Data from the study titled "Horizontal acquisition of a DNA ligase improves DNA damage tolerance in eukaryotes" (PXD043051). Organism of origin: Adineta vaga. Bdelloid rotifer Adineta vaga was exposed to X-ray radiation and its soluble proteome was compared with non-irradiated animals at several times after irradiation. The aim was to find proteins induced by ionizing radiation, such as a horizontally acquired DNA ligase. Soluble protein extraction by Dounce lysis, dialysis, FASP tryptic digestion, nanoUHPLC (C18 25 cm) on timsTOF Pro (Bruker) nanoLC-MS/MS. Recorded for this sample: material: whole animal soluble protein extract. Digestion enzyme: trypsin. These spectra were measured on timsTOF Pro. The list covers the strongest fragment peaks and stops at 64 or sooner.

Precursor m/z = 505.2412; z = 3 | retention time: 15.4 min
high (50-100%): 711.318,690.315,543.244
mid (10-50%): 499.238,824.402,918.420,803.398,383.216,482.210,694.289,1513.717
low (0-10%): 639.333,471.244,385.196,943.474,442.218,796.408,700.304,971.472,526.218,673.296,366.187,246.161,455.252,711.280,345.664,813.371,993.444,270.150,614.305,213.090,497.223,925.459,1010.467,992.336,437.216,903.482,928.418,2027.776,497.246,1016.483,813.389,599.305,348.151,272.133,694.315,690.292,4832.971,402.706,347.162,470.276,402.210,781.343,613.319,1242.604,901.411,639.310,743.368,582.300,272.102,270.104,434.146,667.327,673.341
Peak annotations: 383.216 (y3); 543.244 (y4); 690.315 (y5); 345.664 (y5++); 803.398 (y6); 402.210 (y6++); 918.420 (y7); 385.196 (b3); 442.218 (b4); 499.238 (b5); 711.318 (b7); 824.402 (b8); 971.472 (b9); 366.187 (y3-NH3); 526.218 (y4-NH3); 673.296 (y5-NH3); 901.411 (y7-NH3); 482.210 (b5-NH3); 694.289 (b7-NH3); 347.162 (b7-H2O++); 471.244 (a5); 796.408 (a8); 943.474 (a9); 1513.717 (prec)
First choice: RNNGGPDLFC[Carbamidomethyl]HAR (prob. 99%)
PTMs: carbamidomethylation on C10; Chemical formula: C62H96N24O19S; Calculated mass: 1512.7004 Da; Precursor mass error: +0.9 ppm; Intensity explained: 81%; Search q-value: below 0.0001; Measured neutral mass: 1512.702 Da